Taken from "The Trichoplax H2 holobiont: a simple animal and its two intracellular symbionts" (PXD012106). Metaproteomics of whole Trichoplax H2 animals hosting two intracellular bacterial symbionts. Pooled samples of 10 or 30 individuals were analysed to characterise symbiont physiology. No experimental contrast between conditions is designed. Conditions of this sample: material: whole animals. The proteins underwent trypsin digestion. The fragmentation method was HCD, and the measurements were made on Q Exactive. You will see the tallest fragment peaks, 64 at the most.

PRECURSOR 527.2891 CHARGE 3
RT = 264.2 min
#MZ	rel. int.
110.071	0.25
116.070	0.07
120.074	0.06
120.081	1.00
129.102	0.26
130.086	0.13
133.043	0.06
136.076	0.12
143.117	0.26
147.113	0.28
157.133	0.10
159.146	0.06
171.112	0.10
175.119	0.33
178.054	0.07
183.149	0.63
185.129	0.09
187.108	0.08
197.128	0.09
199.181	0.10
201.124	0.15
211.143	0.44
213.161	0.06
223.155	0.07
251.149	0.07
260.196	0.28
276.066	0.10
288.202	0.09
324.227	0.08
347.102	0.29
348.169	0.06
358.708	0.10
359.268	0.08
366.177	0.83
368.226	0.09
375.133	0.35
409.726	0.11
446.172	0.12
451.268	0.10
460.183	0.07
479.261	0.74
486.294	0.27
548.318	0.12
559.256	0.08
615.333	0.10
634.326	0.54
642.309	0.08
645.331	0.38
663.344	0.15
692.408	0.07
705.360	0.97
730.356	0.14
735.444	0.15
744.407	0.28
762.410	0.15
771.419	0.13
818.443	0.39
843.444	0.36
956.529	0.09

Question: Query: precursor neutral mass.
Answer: From (m/z − 1.00728) × 3 we get 1578.845 Da.

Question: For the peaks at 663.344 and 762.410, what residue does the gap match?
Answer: A residue mass of 99.068, that of valine (V), matches the observed gap of 99.066.

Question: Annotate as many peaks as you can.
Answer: 147.113 [y1 +K]; 260.196 [y2 +I]; 359.268 [y3 +V]; 634.326 [y5 +C[Carbamidomethyl]D]; 705.360 [y6 +A]; 818.443 [y7 +L]; 409.726 [y7^2+]; 366.177 [b3 +DIH]; 479.261 [b4 +L]; 663.344 [b6 +PS]; 762.410 [b7 +V]; 129.102 [y1-H2O]; 130.086 [y1-NH3]; 348.169 [b3-H2O]; 645.331 [b6-H2O]; 744.407 [b7-H2O]; 201.124 [a2]; 451.268 [a4]; 157.133 [int(LA-CO)]; 183.149 [int(LP-CO)]; 185.129 [int(LA)]; 187.108 [int(SV)]; 211.143 [int(LP)]; 213.161 [int(VL)]; 223.155 [int(IH-CO)]; 251.149 [int(IH)]; 276.066 [int(C[Carbamidomethyl]D)]; 347.102 [int(AC[Carbamidomethyl]D)]; 375.133 [int(C[Carbamidomethyl]DV)]; 446.172 [int(AC[Carbamidomethyl]DV)]; 460.183 [int(LAC[Carbamidomethyl]D)]; 110.071 [Imm-H]; 133.043 [Imm-C(cam)]

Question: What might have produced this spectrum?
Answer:
  DIHLPSVLAC[Carbamidomethyl]DVIK [almost certain]

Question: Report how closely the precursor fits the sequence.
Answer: The calculated value is m/z 527.2886, and the resulting error is +1.0 ppm.

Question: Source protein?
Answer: JmjC domain-containing protein (TRIADDRAFT_63974, B3RX21, Trichoplax adhaerens), residues 135 to 148.

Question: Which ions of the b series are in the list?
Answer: b3, b4, b6 and b7.

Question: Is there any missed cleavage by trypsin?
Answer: None were missed.